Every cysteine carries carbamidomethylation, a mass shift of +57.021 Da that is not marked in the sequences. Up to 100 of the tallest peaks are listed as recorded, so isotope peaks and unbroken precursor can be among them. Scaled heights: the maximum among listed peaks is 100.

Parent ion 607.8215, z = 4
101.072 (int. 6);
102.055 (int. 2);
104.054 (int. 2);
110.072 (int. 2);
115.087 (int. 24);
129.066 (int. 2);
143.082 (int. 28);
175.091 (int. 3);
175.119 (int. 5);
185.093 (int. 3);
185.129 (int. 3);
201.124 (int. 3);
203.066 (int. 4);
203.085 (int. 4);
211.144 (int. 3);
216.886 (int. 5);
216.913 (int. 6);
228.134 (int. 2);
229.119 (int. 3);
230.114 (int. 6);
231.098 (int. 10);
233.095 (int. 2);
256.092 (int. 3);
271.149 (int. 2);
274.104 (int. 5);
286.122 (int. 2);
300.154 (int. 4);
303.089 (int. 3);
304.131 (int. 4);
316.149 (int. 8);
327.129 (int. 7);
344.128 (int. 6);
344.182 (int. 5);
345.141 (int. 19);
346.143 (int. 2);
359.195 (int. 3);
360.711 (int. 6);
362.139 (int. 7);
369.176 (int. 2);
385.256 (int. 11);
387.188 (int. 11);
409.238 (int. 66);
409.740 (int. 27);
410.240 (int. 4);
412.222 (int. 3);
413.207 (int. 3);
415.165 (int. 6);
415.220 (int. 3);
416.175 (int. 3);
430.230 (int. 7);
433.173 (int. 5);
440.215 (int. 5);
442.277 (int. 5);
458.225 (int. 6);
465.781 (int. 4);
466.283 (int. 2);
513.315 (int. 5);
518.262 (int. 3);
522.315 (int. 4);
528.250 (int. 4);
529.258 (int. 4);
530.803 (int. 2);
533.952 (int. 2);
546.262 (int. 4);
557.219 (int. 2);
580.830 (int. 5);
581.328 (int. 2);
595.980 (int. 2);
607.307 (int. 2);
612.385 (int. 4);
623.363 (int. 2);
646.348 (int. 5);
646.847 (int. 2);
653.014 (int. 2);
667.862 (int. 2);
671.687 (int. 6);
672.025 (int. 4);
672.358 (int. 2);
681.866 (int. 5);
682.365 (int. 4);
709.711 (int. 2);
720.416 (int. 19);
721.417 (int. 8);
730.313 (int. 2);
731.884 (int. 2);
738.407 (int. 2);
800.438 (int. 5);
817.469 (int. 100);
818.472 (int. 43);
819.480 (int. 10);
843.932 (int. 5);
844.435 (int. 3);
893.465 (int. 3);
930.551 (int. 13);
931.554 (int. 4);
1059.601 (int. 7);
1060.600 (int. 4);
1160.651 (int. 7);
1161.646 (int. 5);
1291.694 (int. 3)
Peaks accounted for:
y1	175.12
y9	1160.65
y9++	580.83
y11++	667.86
y12++	731.88
y13+++	533.95
y14++	843.93
y15++	893.47
y15+++	595.98
y18+++	671.69
Q immonium	101.07
E immonium	102.06
H immonium	110.07
y9++ M+1	581.33
y18+++ M+1	672.03
y18+++ M+2	672.36
y14++ M+1	844.44
y9 M+1	1161.65
First choice: SSQIGAVVSHQSSVIPDREYLR
Est. probability: 0.90
Mods: none
Molecular formula: C104H170N32O35
Precursor error: +2.6 ppm
Matched intensity: 9%
Cleavages seen: 8 of 21
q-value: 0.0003
From protein: Pyridoxine-5'-phosphate oxidase (PNPO, Q9NVS9)
Protein positions: 164-185
Organism: Homo sapiens
Measured neutral mass: 2427.257 Da
Stretches of unproven order: S1-I4, G5-V7, V14-L21
Probably co-isolated: AASDIAMTELPPTHPIR (3+, m/z 607.32): b2 143.08, b3 230.11, b4 345.14, y3 385.26, b5 458.23, y4 522.32, b6 529.26, y5 623.36, y6 720.42, y7 817.47, y8 930.55, y9 1059.60

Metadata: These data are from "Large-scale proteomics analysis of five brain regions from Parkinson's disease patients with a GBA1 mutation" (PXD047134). The sample was taken from Homo sapiens. Conditions of this sample: material: brain tissue; clinical group: idiopathic Parkinson's disease. Proteins were proteolysed with trypsin. Instrument: Q Exactive HF, HCD.